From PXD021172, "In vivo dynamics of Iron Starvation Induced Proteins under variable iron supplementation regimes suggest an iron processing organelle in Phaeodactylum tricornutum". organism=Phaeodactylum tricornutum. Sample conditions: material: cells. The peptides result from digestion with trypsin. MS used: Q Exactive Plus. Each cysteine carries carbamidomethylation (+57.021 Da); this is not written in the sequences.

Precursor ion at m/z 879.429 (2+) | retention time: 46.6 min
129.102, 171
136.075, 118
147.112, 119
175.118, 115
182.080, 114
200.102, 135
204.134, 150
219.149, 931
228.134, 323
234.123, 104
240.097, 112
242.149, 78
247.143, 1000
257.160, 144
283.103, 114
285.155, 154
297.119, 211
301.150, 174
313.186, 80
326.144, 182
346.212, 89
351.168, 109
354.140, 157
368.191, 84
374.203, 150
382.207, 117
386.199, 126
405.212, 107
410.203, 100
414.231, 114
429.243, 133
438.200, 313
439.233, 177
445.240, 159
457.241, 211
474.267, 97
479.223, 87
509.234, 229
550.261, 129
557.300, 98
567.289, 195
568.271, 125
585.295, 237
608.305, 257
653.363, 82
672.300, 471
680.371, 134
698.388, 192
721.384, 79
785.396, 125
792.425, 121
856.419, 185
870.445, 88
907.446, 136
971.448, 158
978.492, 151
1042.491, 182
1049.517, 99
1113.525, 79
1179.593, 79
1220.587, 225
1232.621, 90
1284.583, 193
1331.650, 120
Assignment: FVVQGNAADAIYASM(ox)GK
Confidence: 0.99
Modified residues: oxidation on M15; Molecular formula: C77H120N20O25S; Bonds covered: 13 of 16; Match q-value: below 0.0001; Organism: Phaeodactylum tricornutum; Measured neutral mass: 1756.843 Da; Residues whose order the peaks leave open: F1-V2, G5-N6, A10-I11
Assigned peaks: 147.112 -> y1; 204.134 -> y2; 351.168 -> y3; 438.200 -> y4; 509.234 -> y5; 672.300 -> y6; 856.419 -> y8; 971.448 -> y9; 1042.491 -> y10; 1113.525 -> y11; 1284.583 -> y13; 247.143 -> b2; 346.212 -> b3; 474.267 -> b4; 129.102 -> y1-18; 374.203 -> y4-64; 445.240 -> y5-64; 608.305 -> y6-64; 721.384 -> y7-64; 792.425 -> y8-64; 907.446 -> y9-64; 978.492 -> y10-64; 1049.517 -> y11-64; 1220.587 -> y13-64; 457.241 -> b4-17; 219.149 -> a2; 228.134 -> internal VQ; 285.155 -> internal VQG; 136.075 -> imm Y